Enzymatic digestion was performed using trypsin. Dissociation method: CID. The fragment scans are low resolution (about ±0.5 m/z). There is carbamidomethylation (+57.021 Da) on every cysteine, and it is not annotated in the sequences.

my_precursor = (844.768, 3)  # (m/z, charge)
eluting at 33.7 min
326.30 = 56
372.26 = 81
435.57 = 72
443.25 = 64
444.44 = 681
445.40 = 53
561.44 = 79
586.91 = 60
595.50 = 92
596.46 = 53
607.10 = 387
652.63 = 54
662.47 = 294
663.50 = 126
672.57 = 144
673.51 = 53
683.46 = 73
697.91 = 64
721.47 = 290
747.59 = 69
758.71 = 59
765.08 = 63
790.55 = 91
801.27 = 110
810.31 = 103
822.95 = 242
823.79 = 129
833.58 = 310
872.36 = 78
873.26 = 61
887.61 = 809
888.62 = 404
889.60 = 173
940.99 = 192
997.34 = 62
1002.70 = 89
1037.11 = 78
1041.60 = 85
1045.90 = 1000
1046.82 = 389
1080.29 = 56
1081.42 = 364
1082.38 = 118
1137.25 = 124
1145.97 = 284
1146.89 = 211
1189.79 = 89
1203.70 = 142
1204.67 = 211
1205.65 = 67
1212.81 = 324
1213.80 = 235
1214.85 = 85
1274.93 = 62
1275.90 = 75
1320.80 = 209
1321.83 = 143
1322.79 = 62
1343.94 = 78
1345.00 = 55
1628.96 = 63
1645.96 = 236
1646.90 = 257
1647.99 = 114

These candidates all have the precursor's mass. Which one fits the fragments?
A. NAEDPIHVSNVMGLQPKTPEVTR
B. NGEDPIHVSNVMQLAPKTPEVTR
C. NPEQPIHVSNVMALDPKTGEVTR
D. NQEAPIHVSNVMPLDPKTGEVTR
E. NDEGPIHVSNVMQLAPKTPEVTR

D (NQEAPIHVSNVMPLDPKTGEVTR).

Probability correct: 99%
Assignments: 372.26 (b3); 443.25 (b4); 444.44 (y8^2+); 561.44 (y5); 595.50 (b11^2+); 607.10 (y11^2+); 662.47 (y6); 663.50 (y6 M+1); 672.57 (y12^2+); 790.55 (y7 or b7); 887.61 (y8); 888.62 (y8 M+1); 940.99 (y17^2+); 997.34 (y18^2+); 1002.70 (y9); 1045.90 (y19^2+); 1081.42 (y20^2+); 1145.97 (y21^2+); 1189.79 (b11); 1212.81 (y11); 1213.80 (y11 M+1); 1320.80 (b12); 1321.83 (b12 M+1); 1343.94 (y12); 1345.00 (y12 M+1); 1628.96 (b15-17); 1645.96 (b15); 1646.90 (b15 M+1)